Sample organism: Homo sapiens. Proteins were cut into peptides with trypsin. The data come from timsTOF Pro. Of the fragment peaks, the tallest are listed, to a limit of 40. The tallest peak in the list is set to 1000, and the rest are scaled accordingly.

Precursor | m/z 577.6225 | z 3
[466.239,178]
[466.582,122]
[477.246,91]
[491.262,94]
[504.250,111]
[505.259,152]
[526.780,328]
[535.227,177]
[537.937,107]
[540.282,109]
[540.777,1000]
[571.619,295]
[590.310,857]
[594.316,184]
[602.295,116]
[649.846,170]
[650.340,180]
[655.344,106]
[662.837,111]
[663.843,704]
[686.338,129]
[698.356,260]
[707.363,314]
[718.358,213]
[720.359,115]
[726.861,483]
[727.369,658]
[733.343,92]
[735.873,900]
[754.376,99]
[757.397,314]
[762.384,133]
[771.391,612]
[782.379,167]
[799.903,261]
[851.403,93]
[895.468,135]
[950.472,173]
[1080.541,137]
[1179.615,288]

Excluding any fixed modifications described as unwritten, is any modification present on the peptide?
No.

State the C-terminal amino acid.
That is asparagine (N).

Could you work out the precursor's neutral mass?
It comes to 1729.846 Da, via (m/z − 1.00728) × 3.

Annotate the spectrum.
{"b10++": 505.26, "b5-H2O": 540.28, "b11++": 540.78, "p-H2O+++": 571.62, "b12++": 590.31, "b13++": 663.84, "b14-H2O++": 698.36, "b14++": 707.36, "b15-H2O++": 726.86, "b15-H2O++ isotope": 727.37, "b15++": 735.87, "b16-H2O++": 762.38, "b16++": 771.39, "b7": 782.38, "b17++": 799.90, "b8": 895.47, "b11": 1080.54, "b12": 1179.62}

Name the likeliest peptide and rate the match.
TKEQASHLGGAVFSGAGN (confident)